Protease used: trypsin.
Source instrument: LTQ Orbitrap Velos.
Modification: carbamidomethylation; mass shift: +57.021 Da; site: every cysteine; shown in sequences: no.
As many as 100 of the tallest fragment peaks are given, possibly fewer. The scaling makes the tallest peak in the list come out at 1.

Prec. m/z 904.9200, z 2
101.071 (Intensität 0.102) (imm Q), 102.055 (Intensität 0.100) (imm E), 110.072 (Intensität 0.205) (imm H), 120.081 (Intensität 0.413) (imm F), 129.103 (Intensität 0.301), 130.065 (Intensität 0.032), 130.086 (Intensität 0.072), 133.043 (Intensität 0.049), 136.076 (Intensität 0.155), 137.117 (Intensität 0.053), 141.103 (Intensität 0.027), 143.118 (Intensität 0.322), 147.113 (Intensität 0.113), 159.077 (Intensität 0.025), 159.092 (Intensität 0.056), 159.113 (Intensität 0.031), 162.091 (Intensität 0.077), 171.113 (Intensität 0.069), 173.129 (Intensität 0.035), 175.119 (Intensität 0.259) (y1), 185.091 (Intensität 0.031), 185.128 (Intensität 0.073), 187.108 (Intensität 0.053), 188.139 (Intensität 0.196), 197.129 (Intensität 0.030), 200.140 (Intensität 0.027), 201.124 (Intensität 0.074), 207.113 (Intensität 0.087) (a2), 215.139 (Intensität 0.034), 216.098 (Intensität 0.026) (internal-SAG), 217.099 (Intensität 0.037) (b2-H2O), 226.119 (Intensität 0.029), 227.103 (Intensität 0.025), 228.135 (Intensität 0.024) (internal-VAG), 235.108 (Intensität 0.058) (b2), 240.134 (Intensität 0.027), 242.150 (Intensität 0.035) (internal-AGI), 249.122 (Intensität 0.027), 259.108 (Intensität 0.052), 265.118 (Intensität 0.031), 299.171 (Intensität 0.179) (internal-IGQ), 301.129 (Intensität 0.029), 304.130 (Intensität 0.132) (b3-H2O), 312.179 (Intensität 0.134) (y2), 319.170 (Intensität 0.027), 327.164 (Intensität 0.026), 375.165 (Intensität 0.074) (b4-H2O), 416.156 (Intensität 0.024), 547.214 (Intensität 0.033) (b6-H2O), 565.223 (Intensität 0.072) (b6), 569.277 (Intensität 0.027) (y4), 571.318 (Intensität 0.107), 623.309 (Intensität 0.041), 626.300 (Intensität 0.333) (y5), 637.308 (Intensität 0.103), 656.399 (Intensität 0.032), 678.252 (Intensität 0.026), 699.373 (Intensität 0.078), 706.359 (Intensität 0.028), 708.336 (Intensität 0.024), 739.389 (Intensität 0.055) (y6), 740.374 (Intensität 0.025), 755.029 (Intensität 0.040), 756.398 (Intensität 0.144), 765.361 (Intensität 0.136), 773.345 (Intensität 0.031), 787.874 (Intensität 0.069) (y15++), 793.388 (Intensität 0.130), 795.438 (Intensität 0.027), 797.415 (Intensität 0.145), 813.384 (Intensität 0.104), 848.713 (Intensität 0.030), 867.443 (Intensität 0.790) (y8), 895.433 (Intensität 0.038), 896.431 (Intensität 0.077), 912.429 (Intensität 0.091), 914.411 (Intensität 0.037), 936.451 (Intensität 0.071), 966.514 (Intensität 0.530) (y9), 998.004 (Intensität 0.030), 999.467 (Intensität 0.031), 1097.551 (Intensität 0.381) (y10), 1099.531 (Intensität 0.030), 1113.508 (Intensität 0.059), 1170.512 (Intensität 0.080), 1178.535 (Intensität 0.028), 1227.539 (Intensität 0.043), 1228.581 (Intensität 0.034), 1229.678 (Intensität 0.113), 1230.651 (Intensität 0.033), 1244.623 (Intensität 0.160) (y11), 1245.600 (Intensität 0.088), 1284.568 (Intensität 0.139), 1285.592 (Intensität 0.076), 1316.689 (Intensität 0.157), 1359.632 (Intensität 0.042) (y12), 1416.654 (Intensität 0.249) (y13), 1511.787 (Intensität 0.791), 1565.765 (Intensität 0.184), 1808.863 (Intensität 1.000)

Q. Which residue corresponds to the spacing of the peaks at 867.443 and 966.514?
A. For a gap of 99.071, the match is valine (V), with residue mass 99.068.

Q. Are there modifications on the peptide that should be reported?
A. No modifications to list.

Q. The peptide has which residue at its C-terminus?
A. Arginine, R.

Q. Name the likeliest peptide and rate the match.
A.
1. FSSAGDFMVAGIGQEHR (almost certain, 99%)

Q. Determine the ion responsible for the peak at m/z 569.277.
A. The identity of the m/z 569.277 peak is y4: the last 4 residues (QEHR), charge 1+.